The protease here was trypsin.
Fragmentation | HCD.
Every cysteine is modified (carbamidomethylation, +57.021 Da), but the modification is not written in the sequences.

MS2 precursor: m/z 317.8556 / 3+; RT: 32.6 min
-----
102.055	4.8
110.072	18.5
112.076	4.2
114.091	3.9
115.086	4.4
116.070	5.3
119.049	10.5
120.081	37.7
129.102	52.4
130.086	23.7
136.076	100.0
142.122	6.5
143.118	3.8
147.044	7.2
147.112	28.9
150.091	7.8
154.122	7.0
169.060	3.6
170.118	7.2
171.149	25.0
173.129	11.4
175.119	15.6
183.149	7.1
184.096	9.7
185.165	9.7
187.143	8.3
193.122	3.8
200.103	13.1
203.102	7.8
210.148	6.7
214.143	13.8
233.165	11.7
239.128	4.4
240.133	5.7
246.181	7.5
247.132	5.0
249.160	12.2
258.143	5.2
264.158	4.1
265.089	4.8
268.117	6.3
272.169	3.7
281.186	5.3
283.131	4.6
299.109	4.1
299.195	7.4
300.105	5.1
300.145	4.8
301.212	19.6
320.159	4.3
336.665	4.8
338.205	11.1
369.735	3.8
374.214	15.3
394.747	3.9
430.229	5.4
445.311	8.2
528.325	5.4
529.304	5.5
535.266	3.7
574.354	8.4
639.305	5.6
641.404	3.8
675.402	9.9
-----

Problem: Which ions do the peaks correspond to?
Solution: 147.11: y1 +K; 246.18: y2 +V; 445.31: y4 +KA; 574.35: y5 +E; 675.40: y6 +T; 338.21: y6 2+; 394.75: y7 2+ +L; 129.10: y1-H2O; 130.09: y1-NH3; 249.16: a2; 430.23: internal TEKA; 102.06: imm E; 136.08: imm Y

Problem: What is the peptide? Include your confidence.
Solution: YLTEKAVK
ID confidence: 99%

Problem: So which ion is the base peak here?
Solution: The ion imm Y accounts for m/z 136.076: the immonium ion of tyrosine.

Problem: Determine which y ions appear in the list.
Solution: y1, y2, y4, y5, y6 and y7.